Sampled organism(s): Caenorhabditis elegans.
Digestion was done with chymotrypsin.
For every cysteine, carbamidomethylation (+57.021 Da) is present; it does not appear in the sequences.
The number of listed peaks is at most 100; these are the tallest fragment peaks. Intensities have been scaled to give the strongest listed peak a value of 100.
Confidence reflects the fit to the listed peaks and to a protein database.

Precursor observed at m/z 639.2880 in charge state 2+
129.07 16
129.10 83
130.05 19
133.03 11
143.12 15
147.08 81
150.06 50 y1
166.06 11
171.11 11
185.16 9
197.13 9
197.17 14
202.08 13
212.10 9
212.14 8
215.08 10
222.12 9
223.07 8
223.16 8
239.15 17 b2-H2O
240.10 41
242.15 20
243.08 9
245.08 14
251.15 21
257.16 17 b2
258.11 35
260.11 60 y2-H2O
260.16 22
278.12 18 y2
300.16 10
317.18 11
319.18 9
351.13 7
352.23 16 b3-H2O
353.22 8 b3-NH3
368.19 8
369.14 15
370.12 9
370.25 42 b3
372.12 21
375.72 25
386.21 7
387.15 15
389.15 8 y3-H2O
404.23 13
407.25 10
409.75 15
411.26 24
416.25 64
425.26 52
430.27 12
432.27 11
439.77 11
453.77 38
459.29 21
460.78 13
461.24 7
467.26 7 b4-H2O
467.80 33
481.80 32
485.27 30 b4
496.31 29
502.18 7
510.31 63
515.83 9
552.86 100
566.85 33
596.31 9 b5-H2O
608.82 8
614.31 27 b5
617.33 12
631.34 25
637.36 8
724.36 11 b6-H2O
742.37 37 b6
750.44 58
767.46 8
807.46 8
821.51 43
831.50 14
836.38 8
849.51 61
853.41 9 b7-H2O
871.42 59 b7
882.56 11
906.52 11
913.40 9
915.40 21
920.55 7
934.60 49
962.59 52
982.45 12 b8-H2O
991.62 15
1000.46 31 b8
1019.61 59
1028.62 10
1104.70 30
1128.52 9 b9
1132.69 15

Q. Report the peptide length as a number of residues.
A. Number of residues: 10.

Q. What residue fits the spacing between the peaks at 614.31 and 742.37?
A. They sit 128.06 apart, and that matches glutamine (Q) (residue mass 128.06).

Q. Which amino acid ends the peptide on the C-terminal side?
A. Methionine, written M.

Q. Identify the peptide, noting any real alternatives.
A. KQLDEQEEQM
Estimated probability: 99%

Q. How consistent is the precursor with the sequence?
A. Computed m/z 639.2875, giving +0.7 ppm error.

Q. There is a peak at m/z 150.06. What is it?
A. The peak at m/z 150.06 is the ion y1, which here means the last residue (M), charge 1+.